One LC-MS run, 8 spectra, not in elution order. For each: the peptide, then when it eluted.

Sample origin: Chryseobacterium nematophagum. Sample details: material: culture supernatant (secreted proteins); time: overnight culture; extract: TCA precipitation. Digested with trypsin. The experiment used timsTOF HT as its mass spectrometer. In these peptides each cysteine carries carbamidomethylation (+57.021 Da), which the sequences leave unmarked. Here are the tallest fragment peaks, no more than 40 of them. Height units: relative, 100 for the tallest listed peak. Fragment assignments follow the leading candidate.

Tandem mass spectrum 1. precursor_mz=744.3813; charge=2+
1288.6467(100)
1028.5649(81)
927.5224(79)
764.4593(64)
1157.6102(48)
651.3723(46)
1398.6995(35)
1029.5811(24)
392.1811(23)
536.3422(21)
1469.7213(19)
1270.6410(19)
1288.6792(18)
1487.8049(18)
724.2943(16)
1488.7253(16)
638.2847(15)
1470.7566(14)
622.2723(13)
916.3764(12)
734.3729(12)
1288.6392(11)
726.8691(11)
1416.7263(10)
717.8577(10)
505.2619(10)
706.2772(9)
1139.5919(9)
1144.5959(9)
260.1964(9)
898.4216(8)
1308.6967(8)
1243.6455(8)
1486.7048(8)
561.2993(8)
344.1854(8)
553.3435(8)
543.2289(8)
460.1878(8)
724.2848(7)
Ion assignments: y2 +LK at 260.1964; y4 +YI at 536.3422; y5 +D at 651.3723; y6 +I at 764.4593; y7 +Y at 927.5224; y8 +T at 1028.5649; y9 +E at 1157.6102; y10 +M at 1288.6467; y11 +Q at 1416.7263; b4 at 460.1878; b6 +TY at 724.2943; y9-H2O at 1139.5919; y10-H2O at 1270.6410; y11-H2O at 1398.6995; b5-H2O at 543.2289; b6-H2O at 706.2772; int(YID) at 392.1811
Candidate: AQMETYIDYILK, probability 99%
Recorded at 55.2 min

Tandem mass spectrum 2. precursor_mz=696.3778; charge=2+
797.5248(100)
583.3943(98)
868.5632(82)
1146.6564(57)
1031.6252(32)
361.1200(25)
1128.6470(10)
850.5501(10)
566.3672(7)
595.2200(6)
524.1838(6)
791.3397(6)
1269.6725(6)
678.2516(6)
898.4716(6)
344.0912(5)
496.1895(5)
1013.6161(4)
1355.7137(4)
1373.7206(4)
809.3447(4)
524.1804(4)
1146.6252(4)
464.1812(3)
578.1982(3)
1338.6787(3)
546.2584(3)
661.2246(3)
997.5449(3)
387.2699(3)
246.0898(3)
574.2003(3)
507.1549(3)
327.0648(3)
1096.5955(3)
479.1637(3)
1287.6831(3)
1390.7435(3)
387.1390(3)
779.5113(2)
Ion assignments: y3 +VLR at 387.2699; y5 +PV at 583.3943; y7 +TL at 797.5248; y8 +A at 868.5632; y9 +Y at 1031.6252; y10 +D at 1146.6564; b2 +NM at 246.0898; b3 +D at 361.1200; b4 +Y at 524.1804; b5 +A at 595.2200; b7 +TL at 809.3447; y5-NH3 at 566.3672; y7-H2O at 779.5113; y8-H2O at 850.5501; y9-H2O at 1013.6161; y10-H2O at 1128.6470; b3-NH3 at 344.0912; b4-NH3 at 507.1549; b5-NH3 at 578.1982; b6-H2O at 678.2516; b7-H2O at 791.3397; a4 at 496.1895
Candidate: NMDYATLPVVLR, probability 99%
Recorded at 49.4 min

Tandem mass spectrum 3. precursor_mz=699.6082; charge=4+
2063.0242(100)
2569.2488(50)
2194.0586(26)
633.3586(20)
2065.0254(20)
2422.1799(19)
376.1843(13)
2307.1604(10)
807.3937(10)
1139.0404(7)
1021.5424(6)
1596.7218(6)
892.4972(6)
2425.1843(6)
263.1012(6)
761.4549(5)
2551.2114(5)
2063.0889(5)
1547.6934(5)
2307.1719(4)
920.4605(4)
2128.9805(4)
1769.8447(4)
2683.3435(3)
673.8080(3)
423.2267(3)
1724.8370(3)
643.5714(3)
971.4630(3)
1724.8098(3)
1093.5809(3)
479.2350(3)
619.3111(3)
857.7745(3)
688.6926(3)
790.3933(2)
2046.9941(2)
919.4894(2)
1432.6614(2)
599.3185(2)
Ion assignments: y3 +EFK at 423.2267; y5 +PI at 633.3586; y6 +K at 761.4549; y7 +M at 892.4972; y8 +E at 1021.5424; y13 at 1596.7218; y14 +K at 1724.8098; y17 +PQL at 2063.0242; y18 +M at 2194.0586; y19 +L at 2307.1604; y20 +D at 2422.1799; y21 +F at 2569.2488; y21-H2O at 2551.2114; int(FD) at 263.1012; int(LFD) at 376.1843
Candidate: LLFDLMPQLKEEDMAEMKPIEFK, probability 99%
Recorded at 60.2 min

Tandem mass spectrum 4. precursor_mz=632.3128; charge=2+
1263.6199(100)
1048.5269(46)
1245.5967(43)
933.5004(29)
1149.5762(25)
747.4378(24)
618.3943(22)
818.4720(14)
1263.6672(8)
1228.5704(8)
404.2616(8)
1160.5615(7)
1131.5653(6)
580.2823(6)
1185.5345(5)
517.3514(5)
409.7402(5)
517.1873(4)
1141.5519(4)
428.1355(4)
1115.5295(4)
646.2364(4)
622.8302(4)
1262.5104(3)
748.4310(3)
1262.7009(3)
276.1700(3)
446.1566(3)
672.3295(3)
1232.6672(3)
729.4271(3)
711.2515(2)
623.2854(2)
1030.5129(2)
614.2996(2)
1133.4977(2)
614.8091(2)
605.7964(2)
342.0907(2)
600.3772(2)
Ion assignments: y2 +TR at 276.1700; y3 +K at 404.2616; y4 +I at 517.3514; y5 +T at 618.3943; y6 +E at 747.4378; y7 +A at 818.4720; y7++ at 409.7402; y8 +D at 933.5004; y9 +D at 1048.5269; y10 +T at 1149.5762; b4 at 446.1566; b5 +A at 517.1873; b6 +E at 646.2364; y5-H2O at 600.3772; y6-H2O at 729.4271; y9-H2O at 1030.5129; y10-H2O at 1131.5653; parent at 1263.6199
Candidate: NTDDAETIKTR, probability 99%
Recorded at 18.2 min

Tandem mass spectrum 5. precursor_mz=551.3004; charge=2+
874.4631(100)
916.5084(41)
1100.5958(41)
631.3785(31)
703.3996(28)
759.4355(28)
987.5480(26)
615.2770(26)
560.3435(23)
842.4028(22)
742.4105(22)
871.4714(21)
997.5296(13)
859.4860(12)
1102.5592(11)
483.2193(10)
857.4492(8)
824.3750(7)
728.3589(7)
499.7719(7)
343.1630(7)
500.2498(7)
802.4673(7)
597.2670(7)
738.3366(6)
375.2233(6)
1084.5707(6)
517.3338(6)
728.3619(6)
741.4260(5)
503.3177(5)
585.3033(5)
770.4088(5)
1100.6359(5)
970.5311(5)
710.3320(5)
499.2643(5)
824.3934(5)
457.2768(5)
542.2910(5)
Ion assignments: y3 +DIK at 375.2233; y4 +K at 503.3177; y5 +G at 560.3435; y6 +A at 631.3785; y7 +Q at 759.4355; y8 +D at 874.4631; y9 +L at 987.5480; b3 +NLD at 343.1630; b8 at 842.4028; y7-H2O at 741.4260; y7-NH3 at 742.4105; y9-NH3 at 970.5311; b8-H2O at 824.3934; parent-H2O++ at 542.2910
Candidate: NLDQAGKDIK, probability 99%
Recorded at 19.8 min

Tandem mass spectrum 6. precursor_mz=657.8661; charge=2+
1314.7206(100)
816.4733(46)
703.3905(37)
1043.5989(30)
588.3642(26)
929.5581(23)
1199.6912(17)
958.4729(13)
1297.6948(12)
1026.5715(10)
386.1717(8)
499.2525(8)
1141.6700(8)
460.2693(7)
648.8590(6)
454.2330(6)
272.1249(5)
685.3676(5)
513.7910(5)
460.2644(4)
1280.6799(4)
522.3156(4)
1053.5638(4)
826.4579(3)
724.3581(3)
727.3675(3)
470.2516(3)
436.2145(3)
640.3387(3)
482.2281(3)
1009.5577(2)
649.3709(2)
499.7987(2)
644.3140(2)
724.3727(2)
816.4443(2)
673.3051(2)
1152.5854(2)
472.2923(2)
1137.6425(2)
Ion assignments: y3 +WVR at 460.2644; y4 +K at 588.3642; y5 +D at 703.3905; y6 +L at 816.4733; y7 +L at 929.5581; y8 +N at 1043.5989; y10 +GV at 1199.6912; b3 +DGV at 272.1249; b4 +N at 386.1717; b5 +L at 499.2525; b7 +LD at 727.3675; y8-NH3 at 1026.5715; y8-NH3++ at 513.7910; b5-NH3 at 482.2281; parent-H2O++ at 648.8590; parent at 1314.7206
Candidate: DGVNLLDKWVR, probability 99%
Recorded at 46.7 min

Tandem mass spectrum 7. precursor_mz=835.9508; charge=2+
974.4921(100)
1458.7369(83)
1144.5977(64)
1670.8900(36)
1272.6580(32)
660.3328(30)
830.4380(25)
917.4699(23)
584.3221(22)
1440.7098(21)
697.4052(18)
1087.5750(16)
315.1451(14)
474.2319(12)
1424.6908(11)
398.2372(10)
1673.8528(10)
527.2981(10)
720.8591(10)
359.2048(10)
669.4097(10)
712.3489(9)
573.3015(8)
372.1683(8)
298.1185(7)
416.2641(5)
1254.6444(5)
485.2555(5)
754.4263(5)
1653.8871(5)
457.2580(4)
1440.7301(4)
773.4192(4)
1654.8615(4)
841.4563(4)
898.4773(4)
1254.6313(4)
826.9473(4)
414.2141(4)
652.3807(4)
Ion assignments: y3 +SPR at 359.2048; y4 +D at 474.2319; y5 +V at 573.3015; y6 +S at 660.3328; y7 +I at 773.4192; y8 +G at 830.4380; y9 +S at 917.4699; y10 +G at 974.4921; y11 +I at 1087.5750; y12 +G at 1144.5977; y13 +Q at 1272.6580; y14 +W at 1458.7369; b4 at 527.2981; b5 +G at 584.3221; b6 +I at 697.4052; b7 +G at 754.4263; b8 +S at 841.4563; b9 +G at 898.4773; y13-H2O at 1254.6444; y14-H2O at 1440.7301; a6 at 669.4097; parent-H2O++ at 826.9473; parent at 1670.8900; int(WQ) at 315.1451; int(WQG) at 372.1683; int(VWQ) at 414.2141; int(WQGI) at 485.2555
Candidate: LVWQGIGSGISVDSPR, probability 99%
Recorded at 47.4 min

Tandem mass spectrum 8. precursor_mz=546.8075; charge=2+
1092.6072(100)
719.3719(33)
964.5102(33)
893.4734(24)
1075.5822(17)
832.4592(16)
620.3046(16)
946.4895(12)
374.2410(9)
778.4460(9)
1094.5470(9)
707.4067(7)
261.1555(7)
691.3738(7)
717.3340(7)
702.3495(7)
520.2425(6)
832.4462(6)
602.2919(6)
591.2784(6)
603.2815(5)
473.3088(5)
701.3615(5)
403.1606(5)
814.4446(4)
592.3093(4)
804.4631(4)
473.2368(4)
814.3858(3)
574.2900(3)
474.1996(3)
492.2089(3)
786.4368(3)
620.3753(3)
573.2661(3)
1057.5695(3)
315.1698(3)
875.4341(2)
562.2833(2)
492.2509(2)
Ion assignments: y2 +NK at 261.1555; y3 +L at 374.2410; y4 +V at 473.3088; y5 +F at 620.3753; y6 +S at 707.4067; y7 +A at 778.4460; y8 +D at 893.4734; y9 +A at 964.5102; b3 +KAD at 315.1698; b5 +AS at 473.2368; b6 +F at 620.3046; b7 +V at 719.3719; b8 +L at 832.4592; b9 +N at 946.4895; b6-H2O at 602.2919; b6-NH3 at 603.2815; b7-H2O at 701.3615; b7-NH3 at 702.3495; b8-H2O at 814.4446; a6 at 592.3093; a7 at 691.3738; a8 at 804.4631; parent at 1092.6072
Candidate: KADASFVLNK, probability 99%
Recorded at 26.6 min